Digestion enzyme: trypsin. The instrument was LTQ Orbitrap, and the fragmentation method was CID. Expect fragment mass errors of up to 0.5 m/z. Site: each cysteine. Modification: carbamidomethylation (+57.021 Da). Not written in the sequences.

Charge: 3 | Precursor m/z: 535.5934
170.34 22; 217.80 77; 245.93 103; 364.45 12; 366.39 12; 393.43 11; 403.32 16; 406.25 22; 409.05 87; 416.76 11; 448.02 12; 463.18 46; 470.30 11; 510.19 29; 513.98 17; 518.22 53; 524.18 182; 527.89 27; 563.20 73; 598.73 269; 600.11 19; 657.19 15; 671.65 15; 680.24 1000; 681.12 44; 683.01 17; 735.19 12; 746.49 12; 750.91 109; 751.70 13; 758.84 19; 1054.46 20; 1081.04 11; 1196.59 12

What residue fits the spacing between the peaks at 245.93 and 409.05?
Subtraction gives 163.12, which matches the residue mass of tyrosine (Y) (163.06).

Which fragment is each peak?
245.93 = b2; 406.25 = y6^2; 409.05 = b3; 527.89 = y8^2; 563.20 = y9^2; 598.73 = y10^2; 680.24 = b6 or y11^2; 1054.46 = y8; 1196.59 = y10

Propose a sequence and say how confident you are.
NMYAAENIWHSIR
ID confidence: 99%

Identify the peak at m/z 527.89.
The signal at m/z 527.89 corresponds to y8^2, namely the last 8 residues (ENIWHSIR), charge 2+.